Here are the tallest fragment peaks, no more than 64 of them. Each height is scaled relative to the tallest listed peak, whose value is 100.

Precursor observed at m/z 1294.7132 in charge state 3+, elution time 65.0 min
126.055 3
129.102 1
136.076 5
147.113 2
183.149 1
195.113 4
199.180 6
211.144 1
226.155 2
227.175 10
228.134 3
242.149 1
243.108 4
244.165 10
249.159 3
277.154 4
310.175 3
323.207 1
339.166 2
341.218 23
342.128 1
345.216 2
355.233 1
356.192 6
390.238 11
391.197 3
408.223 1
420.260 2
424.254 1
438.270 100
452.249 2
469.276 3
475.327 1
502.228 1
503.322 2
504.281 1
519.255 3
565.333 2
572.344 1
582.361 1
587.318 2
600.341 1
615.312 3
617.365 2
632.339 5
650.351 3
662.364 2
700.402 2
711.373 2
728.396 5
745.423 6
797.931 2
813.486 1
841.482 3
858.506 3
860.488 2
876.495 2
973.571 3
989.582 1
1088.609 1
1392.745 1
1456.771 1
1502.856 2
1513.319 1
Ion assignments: 129.102 = y1-H2O+ | 136.076 = immonium Y | 147.113 = y1+ | 183.149 = int. PL-CO | 195.113 = int. PP | 199.180 = a2+ | 211.144 = int. PL | 226.155 = y2-H2O+ | 227.175 = b2+ | 228.134 = int. LN | 242.149 = int. QL | 243.108 = int. NQ | 244.165 = y2+ | 277.154 = y5++ | 323.207 = y3-H2O+ | 341.218 = y3+ | 355.233 = int. QLL | 356.192 = int. LNQ | 390.238 = b3+ | 391.197 = int. YLN | 420.260 = y4-H2O+ | 438.270 = y4+ | 469.276 = int. LNQL | 475.327 = a4+ | 503.322 = b4+ | 504.281 = int. IYLN | 519.255 = int. YLNQ | 600.341 = b5-NH3+ | 617.365 = b5+ | 632.339 = y6-H2O+ | 650.351 = y6+ | 728.396 = b6-NH3+ | 745.423 = b6+ | 841.482 = b7-NH3+ | 858.506 = b7+ | 860.488 = y8+ | 973.571 = y9+
Best match: IIYLNQLLQEDSLNVADLTSLRAPLDIPIPDPPPK
Assignment confidence: strong
Competing matches: n/a
Modifications: none
Elemental formula: C177H289N43O54
Mass error: -0.3 ppm
Matched intensity: 84%
Backbone bonds with an ion: 14 of 34
Protein match: Proteasome activator complex subunit 2 (PSME2, Q9UL46)
Residues: 40-74
Organism: Homo sapiens
Residues whose order the peaks leave open: L8-D26, P28-I29

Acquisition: The biological source of the sample is Homo sapiens. Recorded for this sample: strain: HEK293; material: cells; extract: total proteome; method: SILAC labelling; fraction: 07. The digestion used trypsin. Tandem mass spectra were obtained by HCD.